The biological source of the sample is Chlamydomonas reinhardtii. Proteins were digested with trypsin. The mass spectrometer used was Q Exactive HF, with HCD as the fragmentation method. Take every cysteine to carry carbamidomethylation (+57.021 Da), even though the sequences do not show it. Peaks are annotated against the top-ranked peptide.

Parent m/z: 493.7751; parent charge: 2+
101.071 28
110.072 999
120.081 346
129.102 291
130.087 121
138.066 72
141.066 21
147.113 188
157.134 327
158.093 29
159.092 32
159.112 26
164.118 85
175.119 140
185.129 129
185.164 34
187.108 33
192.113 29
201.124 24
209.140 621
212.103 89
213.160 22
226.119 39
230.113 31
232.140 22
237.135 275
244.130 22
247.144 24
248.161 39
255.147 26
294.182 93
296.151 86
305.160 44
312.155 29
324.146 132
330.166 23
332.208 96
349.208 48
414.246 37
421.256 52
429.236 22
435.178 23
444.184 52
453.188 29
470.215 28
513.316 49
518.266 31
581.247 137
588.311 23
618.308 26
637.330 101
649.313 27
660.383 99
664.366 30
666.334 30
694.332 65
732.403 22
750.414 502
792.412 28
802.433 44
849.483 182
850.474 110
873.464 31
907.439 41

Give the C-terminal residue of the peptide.
That is arginine (R).

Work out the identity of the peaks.
y1 +R (175.119), y3 +VF (421.256), y5 +SE (637.330), y6 +L (750.414), y7 +V (849.483), b2 +HV (237.135), y1-17 (158.093), y2-17 (305.160), y6-18 (732.403), b3-18 (332.208), a2 (209.140), int(VL-28) (185.164), int(LS) (201.124), int(VL) (213.160), int(VF) (247.144), int(LSE-18) (312.155), int(LSE) (330.166), int(VLSE) (429.236), imm. H (110.072), imm. F (120.081)

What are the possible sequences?
HVLSEVFR [99%]
Probably co-isolated: HWEQIFK/2 at m/z 494.26, with y1 (147.113), y2 (294.182), b2 (324.146), b3 (453.188), b4 (581.247), y5 (664.366), b5 (694.332)